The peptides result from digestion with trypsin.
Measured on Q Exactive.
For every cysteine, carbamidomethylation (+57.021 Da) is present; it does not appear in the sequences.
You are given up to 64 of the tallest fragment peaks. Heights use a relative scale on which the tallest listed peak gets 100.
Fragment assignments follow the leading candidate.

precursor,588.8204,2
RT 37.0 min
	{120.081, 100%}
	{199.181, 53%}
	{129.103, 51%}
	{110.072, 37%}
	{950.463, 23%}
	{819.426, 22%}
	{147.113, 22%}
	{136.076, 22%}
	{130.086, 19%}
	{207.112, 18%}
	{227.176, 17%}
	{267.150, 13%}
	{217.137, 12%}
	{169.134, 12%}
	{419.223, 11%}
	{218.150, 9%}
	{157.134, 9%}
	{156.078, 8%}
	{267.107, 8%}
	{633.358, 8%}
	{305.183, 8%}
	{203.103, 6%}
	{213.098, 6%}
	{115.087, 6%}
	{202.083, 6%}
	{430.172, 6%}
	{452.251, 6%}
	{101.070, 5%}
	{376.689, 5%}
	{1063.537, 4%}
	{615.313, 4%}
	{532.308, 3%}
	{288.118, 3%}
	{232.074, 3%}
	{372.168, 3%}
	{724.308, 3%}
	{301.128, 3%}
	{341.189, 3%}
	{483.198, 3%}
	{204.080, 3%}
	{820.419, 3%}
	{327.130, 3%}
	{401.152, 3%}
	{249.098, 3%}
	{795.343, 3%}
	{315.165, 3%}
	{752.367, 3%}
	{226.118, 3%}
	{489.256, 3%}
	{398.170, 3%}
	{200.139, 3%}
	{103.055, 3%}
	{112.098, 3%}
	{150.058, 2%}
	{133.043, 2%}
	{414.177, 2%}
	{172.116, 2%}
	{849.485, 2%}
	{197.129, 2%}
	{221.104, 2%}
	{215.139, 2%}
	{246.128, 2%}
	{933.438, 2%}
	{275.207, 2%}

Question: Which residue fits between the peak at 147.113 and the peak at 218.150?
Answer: A difference of 71.037 is observed; it matches alanine (A), residue mass 71.037.

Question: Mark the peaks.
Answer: 147.113 = y1 +K | 218.150 = y2 +A | 305.183 = y3 +S | 419.223 = y4 +N | 532.308 = y5 +L | 633.358 = y6 +T | 819.426 = y8 +GE | 950.463 = y9 +M | 1063.537 = y10 +L | 227.176 = b2 +IL | 129.103 = y1-H2O | 130.086 = y1-NH3 | 200.139 = y2-H2O | 933.438 = y9-NH3 | 199.181 = a2 | 288.118 = internal-GET | 315.165 = internal-LNS

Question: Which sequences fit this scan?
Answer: {"ILMGETLNSAK": "99%"}
Probably mixed in: FFEHYAYAK, charge 2, m/z 588.28; its peaks: 452.251 = y4 | 615.313 = y5 | 724.308 = b5 | 795.343 = b6